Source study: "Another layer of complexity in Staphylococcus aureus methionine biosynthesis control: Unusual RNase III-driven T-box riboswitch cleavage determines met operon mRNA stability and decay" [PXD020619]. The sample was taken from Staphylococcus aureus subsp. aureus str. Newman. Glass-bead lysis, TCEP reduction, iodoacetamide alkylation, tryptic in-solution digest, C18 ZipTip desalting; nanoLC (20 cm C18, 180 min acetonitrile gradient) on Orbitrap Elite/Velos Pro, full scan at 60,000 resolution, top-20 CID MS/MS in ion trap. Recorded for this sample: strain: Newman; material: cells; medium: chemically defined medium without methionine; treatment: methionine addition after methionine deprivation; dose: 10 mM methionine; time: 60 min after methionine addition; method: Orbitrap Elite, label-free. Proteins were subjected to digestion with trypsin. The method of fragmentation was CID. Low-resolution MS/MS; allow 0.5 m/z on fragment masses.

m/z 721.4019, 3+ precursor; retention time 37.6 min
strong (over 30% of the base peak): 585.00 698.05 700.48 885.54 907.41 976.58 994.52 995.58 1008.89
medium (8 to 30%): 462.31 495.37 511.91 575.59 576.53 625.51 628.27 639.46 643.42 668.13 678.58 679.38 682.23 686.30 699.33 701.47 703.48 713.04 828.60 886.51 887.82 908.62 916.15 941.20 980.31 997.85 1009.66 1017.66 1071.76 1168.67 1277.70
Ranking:
#1 APIGRPSPMSPWGKPTLGK[Carbamidomethyl]K [50%]
#2 APIGRPSPMSPWGK[Carbamidomethyl]PTLGKK [15%]
#3 APIGRPSPMSPWGKPTLGKK[Carbamidomethyl] [5%]
Peak labels under the best match:
  585.00 y10++
  700.48 y6
  994.52 b10
  698.05 y19+++
  1008.89 b19++
  995.58 b10 M+1
  907.41 b9
  885.54 y8
  668.13 b13++
  701.47 y6 M+1
  997.85 y18++
  941.20 y17++
  679.38 b7
  1168.67 y10
  886.51 y8 M+1
  628.27 y11++
  1277.70 b12
  887.82 b17++
  495.37 b5 or y13+++
  1071.76 y9
  916.15 b18++
  639.46 b12++
  828.60 y7